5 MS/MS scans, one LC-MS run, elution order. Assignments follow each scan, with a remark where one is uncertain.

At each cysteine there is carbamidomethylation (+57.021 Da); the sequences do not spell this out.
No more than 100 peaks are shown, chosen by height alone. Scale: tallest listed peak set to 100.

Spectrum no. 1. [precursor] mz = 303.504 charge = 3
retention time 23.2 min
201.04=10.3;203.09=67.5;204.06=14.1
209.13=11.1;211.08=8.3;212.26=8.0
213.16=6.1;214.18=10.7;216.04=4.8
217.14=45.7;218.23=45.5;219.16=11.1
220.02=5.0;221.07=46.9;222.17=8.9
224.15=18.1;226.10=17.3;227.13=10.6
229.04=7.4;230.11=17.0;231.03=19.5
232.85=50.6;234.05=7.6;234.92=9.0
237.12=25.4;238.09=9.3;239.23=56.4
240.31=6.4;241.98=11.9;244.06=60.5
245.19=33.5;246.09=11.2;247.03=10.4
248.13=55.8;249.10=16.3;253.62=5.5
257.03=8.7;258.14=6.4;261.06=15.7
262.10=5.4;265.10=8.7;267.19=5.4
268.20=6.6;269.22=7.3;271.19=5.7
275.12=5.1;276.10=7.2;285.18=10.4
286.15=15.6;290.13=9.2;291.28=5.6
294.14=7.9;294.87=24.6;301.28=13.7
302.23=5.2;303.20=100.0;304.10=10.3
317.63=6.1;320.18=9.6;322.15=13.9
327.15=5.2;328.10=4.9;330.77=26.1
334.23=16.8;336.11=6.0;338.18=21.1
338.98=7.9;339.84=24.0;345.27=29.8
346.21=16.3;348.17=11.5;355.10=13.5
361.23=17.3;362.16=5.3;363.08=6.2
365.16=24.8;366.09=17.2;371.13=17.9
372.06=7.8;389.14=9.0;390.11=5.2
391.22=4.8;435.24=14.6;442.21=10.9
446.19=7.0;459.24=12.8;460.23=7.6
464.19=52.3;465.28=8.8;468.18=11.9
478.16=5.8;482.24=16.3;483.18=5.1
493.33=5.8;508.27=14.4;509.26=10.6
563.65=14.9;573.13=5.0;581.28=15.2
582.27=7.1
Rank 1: no peptide assigned

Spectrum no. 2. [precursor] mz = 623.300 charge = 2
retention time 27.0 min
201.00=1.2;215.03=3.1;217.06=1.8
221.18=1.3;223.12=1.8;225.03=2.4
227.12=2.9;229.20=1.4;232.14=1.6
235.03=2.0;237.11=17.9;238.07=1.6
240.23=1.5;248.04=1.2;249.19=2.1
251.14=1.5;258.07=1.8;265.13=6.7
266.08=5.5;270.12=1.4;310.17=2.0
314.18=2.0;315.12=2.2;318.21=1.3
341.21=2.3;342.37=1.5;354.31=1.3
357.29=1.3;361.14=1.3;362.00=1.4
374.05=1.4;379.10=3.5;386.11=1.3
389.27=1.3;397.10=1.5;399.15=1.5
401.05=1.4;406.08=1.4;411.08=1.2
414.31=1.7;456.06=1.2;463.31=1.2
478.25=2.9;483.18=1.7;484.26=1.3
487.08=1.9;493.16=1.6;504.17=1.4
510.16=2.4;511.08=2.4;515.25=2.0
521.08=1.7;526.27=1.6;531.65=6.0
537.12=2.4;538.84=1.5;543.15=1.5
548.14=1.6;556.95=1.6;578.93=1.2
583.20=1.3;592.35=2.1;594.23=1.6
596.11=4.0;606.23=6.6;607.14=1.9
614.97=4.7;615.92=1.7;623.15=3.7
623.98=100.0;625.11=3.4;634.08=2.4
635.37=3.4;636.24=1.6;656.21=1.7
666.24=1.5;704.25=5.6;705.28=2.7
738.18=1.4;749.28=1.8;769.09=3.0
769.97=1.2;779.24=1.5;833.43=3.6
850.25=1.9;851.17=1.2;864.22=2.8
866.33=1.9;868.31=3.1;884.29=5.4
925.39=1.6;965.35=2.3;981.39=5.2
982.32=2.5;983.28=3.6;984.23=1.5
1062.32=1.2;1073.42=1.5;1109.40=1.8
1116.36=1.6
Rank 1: no peptide assigned

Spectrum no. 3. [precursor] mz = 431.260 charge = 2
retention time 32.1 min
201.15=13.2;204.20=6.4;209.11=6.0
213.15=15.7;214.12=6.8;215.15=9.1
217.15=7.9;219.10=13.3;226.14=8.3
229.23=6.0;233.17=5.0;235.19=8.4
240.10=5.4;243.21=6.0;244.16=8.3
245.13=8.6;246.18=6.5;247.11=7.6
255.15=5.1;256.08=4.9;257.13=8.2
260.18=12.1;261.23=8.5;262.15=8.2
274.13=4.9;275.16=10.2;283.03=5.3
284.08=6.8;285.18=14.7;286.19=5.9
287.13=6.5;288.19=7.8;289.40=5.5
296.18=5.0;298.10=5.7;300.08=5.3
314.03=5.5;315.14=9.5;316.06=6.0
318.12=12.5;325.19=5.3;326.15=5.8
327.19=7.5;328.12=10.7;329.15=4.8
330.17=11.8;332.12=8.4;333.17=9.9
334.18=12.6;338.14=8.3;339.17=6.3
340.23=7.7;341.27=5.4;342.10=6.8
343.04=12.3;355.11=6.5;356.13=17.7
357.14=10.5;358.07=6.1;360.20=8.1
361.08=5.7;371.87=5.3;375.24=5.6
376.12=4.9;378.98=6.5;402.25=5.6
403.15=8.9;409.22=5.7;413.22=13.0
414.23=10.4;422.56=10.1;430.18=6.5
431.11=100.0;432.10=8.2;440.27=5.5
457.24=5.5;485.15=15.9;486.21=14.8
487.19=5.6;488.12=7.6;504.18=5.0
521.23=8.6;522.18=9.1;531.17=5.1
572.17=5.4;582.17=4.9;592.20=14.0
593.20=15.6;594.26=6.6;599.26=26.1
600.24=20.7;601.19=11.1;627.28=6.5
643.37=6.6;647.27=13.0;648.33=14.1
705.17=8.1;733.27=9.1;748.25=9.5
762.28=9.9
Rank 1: unknown

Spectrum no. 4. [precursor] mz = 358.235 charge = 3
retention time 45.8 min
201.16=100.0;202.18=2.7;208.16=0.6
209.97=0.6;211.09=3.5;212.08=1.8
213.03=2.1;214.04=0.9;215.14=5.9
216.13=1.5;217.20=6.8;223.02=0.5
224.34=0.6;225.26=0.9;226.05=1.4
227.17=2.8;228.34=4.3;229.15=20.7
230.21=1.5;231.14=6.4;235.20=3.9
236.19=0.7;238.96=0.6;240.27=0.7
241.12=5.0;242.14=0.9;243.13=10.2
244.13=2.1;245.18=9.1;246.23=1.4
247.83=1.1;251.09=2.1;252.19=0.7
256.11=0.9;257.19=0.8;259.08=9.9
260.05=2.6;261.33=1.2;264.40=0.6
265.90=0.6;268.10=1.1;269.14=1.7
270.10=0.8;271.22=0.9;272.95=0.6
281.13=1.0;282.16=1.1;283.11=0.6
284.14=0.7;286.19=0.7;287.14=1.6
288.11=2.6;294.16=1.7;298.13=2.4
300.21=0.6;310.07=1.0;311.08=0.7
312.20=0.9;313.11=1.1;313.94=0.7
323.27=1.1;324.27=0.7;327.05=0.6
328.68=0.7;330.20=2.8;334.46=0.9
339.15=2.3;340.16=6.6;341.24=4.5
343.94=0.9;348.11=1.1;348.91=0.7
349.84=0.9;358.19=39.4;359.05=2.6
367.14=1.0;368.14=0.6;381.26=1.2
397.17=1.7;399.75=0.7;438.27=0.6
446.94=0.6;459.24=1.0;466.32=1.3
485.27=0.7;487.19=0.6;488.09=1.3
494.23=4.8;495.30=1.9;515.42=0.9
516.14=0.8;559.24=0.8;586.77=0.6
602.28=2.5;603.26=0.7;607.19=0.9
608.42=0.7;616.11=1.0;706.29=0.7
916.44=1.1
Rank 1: not identified

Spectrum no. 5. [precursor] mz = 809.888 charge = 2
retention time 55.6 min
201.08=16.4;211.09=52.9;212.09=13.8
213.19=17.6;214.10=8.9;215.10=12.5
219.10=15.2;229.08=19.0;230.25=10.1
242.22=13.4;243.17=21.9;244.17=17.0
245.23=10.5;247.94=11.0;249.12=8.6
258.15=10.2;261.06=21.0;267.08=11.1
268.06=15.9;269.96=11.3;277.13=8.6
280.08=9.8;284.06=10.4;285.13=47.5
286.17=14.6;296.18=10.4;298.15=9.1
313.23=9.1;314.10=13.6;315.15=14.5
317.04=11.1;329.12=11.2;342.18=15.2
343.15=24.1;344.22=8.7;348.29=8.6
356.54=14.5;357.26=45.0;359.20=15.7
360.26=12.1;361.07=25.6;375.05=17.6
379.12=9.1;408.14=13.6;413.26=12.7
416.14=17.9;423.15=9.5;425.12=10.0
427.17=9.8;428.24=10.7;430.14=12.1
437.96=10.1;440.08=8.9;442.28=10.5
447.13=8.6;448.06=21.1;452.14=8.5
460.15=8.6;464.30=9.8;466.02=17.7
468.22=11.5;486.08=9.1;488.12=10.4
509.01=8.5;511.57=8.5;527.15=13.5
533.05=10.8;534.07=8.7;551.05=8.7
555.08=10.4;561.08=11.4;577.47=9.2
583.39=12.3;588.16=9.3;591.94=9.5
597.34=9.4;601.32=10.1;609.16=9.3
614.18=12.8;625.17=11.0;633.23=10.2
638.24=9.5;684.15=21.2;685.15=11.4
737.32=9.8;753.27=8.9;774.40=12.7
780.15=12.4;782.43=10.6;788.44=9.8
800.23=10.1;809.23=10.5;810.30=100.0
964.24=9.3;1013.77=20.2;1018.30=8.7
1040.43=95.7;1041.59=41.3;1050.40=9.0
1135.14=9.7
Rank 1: MSCSIPYFFEPIK (prob. 0.95)
Modifications: only the fixed ones; Monoisotopic mass: 1617.7571 Da
Identified fragments:
357.26 y3 +PIK
486.08 y4 +E
633.23 y5 +F
1040.43 y8 +PYF
219.10 b2 +MS
379.12 b3 +C
466.02 b4 +S
201.08 b2-H2O
361.07 b3-H2O
448.06 b4-H2O
561.08 b5-H2O
1041.59 y8 iso1

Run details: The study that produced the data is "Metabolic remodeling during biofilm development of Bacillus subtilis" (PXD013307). The sample was prepared from Bacillus subtilis subsp. subtilis NCIB 3610 = ATCC 6051 = DSM 10. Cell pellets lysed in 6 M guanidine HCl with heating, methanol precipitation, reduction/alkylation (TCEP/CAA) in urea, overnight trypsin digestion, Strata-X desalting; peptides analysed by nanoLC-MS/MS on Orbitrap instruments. The sample: strain: NCIB 3610; material: pellicle biofilm cells; time: 32 h. The peptides come from proteins digested with trypsin. Fragmentation by HCD. MS2 resolution: low (0.5 m/z tolerance).